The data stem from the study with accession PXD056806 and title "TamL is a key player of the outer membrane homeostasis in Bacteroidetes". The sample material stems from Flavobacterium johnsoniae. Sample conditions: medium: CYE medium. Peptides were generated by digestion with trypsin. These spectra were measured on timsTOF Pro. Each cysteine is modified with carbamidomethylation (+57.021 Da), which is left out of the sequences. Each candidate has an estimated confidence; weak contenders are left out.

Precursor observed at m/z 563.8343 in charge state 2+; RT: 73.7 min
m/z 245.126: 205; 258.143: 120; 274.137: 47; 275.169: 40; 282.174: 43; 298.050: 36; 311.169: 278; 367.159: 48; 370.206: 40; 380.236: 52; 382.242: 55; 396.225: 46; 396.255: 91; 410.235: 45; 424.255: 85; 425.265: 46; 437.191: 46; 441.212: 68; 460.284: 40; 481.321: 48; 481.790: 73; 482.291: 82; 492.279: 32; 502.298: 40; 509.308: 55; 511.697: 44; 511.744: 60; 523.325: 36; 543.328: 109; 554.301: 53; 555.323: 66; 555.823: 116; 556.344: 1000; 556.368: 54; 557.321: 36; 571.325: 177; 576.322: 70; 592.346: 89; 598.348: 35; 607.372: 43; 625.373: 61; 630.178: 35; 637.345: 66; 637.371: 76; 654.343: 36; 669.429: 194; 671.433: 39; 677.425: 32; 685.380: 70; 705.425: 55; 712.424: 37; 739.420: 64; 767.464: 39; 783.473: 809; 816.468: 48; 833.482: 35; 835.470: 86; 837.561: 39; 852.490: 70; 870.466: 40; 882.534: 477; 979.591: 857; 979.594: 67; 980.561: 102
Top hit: FPVNLPALQK
Probability correct: 99%
PTMs: none; Chemical formula: C54H87N13O13; Theoretical neutral mass: 1125.6546 Da; Matched intensity: 61%; Backbone bonds with an ion: 8 of 9; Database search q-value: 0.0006; Protein: Large ribosomal subunit protein bL19 (rplS, A5FHV5); Species: Flavobacterium johnsoniae; Precursor neutral mass: 1125.654 Da; Specificity: one end was not made by the enzyme; Order not fixed by the main ion series: P6-A7
Annotation:
* 245.126 = b2
* 258.143 = y2-NH3
* 275.169 = y2
* 311.169 = int. PVN
* 396.225 = int. NLPA
* 424.255 = int. PVNL
* 441.212 = b4-NH3
* 481.790 = y9-NH3 2+
* 482.291 = y9-NH3 2+ iso1
* 543.328 = a5
* 554.301 = b5-NH3
* 555.323 = p-NH3 2+
* 556.344 = y5
* 571.325 = b5
* 592.346 = int. PVNLPA
* 669.429 = y6
* 739.420 = b7
* 783.473 = y7
* 835.470 = b8-NH3
* 852.490 = b8
* 882.534 = y8
* 979.594 = y9
* 980.561 = b9